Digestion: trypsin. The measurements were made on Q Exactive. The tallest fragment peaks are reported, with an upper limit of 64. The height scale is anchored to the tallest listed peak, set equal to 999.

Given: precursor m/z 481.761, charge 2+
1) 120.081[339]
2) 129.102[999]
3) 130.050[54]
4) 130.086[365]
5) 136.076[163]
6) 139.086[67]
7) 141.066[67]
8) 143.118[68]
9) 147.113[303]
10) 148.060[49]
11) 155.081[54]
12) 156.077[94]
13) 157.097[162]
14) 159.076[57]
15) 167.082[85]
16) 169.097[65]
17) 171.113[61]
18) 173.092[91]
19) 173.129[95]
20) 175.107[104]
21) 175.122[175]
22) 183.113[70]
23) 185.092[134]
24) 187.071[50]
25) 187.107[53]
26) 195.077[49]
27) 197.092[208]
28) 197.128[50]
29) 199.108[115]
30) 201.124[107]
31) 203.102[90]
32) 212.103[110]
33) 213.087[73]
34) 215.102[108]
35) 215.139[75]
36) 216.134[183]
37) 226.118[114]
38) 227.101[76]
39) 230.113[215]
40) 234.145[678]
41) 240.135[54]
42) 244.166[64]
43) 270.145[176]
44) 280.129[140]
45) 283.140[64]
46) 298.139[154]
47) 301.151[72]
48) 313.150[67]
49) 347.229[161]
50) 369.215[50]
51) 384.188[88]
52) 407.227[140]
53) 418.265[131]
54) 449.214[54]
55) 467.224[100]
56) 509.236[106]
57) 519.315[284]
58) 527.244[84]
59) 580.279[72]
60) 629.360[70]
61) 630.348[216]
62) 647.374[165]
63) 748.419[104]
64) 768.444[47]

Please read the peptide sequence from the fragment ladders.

The precursor, m/z 481.761 with charge state 2+, has neutral mass 961.507 Da.

y series, C-terminal residue first, counted from water plus a proton (19.018):
y1 147.113: +128.095 = K
y2 234.145: +87.032 = S
y3 347.229: +113.084 = L/I
y4 418.265: +71.036 = A
y5 519.315: +101.050 = T
y6 647.374: +128.059 = Q
y7 748.419: +101.045 = T
What remains between the final y ion and the whole peptide (MH+)? 214.10 = tentatively D + V, order unknown

Sequence with mass gaps: [214.10]TQTALSK. L = Leu or Ile.

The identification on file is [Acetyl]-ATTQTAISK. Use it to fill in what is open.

214.10: [Acetyl]-AT, 214.095 by calculation
Peptide mass: 961.508 Da (calculated).

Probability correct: 99%
Labelled peaks: 129.102 = y(1)-H2O | 130.086 = y(1)-NH3 | 147.113 = y(1) | 187.107 = a(2) | 197.092 = b(2)-H2O | 201.124 = y(4)-NH3++ | 215.102 = b(2) | 216.134 = y(2)-H2O | 234.145 = y(2) | 283.140 = QTA-H2O internal | 298.139 = b(3)-H2O | 301.151 = QTA internal | 347.229 = y(3) | 418.265 = y(4) | 519.315 = y(5) | 527.244 = b(5)-H2O | 629.360 = y(6)-H2O | 630.348 = y(6)-NH3 | 647.374 = y(6) | 748.419 = y(7)